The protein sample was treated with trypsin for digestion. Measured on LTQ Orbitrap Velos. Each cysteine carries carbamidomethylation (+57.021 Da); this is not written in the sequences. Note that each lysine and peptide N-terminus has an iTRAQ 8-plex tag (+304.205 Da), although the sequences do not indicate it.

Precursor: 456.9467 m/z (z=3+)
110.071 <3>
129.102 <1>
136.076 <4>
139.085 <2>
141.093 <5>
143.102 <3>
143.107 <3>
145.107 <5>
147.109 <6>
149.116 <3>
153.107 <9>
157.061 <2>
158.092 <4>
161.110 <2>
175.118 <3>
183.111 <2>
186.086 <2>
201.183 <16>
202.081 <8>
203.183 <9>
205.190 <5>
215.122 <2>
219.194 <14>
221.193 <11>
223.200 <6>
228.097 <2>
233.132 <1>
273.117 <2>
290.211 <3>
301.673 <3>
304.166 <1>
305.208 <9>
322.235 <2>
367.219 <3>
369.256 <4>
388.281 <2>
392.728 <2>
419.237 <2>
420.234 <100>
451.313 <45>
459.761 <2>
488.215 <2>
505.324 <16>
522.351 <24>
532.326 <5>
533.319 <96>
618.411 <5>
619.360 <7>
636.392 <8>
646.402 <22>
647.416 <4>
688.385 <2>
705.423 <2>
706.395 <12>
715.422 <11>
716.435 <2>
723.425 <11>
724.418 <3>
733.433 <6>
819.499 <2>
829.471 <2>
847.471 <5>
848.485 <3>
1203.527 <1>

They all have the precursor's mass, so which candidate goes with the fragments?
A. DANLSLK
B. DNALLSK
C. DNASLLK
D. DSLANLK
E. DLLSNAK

The peptide is DLLSNAK (E). Matched fragment ions of the b and y series: 2 for A, 2 for B, 2 for C, 2 for D and 9 for E.

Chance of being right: 99%
Assignments: 158.092 = internal NA-28, 186.086 = internal NA, 202.081 = internal SN, 273.117 = internal SNA, 305.208 = tag ion, 420.234 = b1, 451.313 = y1, 505.324 = a2, 522.351 = y2, 533.319 = b2, 618.411 = a3, 619.360 = y3-17, 636.392 = y3, 646.402 = b3, 706.395 = y4-17, 715.422 = b4-18, 723.425 = y4, 733.433 = b4, 829.471 = b5-18, 847.471 = b5